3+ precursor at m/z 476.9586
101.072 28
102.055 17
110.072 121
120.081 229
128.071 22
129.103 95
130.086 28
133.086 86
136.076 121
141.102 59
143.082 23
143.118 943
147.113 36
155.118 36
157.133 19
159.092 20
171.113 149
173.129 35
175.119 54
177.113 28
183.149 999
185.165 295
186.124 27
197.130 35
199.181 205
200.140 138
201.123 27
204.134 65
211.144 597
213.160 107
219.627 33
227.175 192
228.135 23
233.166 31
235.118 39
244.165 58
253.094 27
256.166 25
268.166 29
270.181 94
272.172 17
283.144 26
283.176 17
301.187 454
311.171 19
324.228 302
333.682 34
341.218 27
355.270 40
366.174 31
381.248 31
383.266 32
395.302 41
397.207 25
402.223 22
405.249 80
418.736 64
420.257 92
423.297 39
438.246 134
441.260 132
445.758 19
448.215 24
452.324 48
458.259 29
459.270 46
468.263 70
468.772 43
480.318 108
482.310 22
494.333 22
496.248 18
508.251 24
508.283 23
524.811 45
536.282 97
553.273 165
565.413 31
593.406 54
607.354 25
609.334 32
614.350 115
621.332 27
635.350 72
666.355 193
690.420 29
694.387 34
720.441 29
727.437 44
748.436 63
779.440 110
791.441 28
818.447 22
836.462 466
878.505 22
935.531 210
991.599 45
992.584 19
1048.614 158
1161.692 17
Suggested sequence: GIPILVGLLDH(+57.02)PK (prob. 30%) or GIPILVGLLDHPK(+57.02) (prob. 20%)
Same sequence; the site is what is uncertain.
Measured neutral mass: 1427.854 Da
Fragment matches (best match): 147.11 (y1); 244.17 (y2); 438.25 (y3); 219.63 (y3++); 553.27 (y4); 666.36 (y5); 333.68 (y5++); 779.44 (y6); 836.46 (y7); 418.74 (y7++); 935.53 (y8); 1048.61 (y9); 524.81 (y9++); 1161.69 (y10); 420.26 (y11+++); 171.11 (b2); 268.17 (b3); 381.25 (b4); 494.33 (b5); 593.41 (b6); 129.10 (y1-H2O); 130.09 (y1-NH3); 818.45 (y7-H2O); 143.12 (a2); 270.18 (int LVG); 324.23 (int IPI); 383.27 (int ILVG); 423.30 (int PILV); 480.32 (int PILVG); 536.28 (int LLDH(+57.02)); 110.07 (Imm-H)

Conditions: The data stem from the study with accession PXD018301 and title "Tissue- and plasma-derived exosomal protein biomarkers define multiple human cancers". Species in the dataset: Homo sapiens and Mus musculus. Sample conditions: strain: 4T1 (breast cancer cell line); material: exosomes from cell culture supernatant; extract: sequential ultracentrifugation, tryptic digest. Protease: trypsin. Peptides were fragmented with HCD.